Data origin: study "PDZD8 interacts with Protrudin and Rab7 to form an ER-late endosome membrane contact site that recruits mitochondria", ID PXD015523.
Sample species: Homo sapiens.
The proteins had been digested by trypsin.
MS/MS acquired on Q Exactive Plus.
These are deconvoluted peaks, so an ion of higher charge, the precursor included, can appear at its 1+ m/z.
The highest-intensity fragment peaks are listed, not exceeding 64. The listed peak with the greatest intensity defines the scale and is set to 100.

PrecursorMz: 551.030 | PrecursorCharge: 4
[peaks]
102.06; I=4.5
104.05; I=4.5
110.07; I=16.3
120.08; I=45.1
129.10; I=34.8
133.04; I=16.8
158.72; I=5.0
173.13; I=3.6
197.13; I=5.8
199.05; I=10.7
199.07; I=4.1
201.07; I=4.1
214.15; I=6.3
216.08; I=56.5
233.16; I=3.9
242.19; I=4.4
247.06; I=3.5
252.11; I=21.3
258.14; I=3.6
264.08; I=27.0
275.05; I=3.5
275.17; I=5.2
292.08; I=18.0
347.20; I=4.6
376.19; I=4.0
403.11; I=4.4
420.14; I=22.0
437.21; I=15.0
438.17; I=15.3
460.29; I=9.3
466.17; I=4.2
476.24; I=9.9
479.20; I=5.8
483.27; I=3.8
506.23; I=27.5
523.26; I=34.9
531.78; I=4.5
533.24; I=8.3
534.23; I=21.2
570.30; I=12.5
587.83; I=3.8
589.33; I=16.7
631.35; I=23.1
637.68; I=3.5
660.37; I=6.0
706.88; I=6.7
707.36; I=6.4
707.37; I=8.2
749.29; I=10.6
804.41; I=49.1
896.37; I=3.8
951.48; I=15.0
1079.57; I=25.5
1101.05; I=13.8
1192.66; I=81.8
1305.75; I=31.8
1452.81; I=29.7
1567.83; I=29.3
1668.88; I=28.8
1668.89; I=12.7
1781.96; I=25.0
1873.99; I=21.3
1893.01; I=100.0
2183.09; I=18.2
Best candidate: C(cam)MQLTDFILKFPHSAHQK, confident
PTMs: carbamidomethylation on C1
Formula: C99H153N27O26S2
Calculated monoisotopic mass: 2200.0922 Da
Backbone bonds with an ion: 14 of 17
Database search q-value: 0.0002
Source protein: Large ribosomal subunit protein eL14 (RPL14, P50914)
Location: 54-71
Species: Homo sapiens
Observed mass: 2200.091 Da
Order not shown by the fragments: C1-M2, A15-H16, Q17-K18
Peak identities: 275.17 (y2 +QK), 483.27 (y4 +AH), 570.30 (y5 +S), 707.36 (y6 +H), 804.41 (y7 +P), 951.48 (y8 +F), 476.24 (y8^2), 1079.57 (y9 +K), 1192.66 (y10 +L), 1305.75 (y11 +I), 1452.81 (y12 +F), 1567.83 (y13 +D), 1668.88 (y14 +T), 1781.96 (y15 +L), 292.08 (b2 +C(cam)M), 420.14 (b3 +Q), 749.29 (b6 +LTD), 896.37 (b7 +F), 129.10 (y1-H2O), 258.14 (y2-NH3), 531.78 (y9-NH3^2), 587.83 (y10-H2O^2), 1893.01 (y16-NH3), 403.11 (b3-NH3), 133.04 (a1), 264.08 (a2), 1101.05 (p^2), 242.19 (int. LK), 376.19 (int. DFI), 104.05 (M immonium), 110.07 (H immonium), 120.08 (F immonium)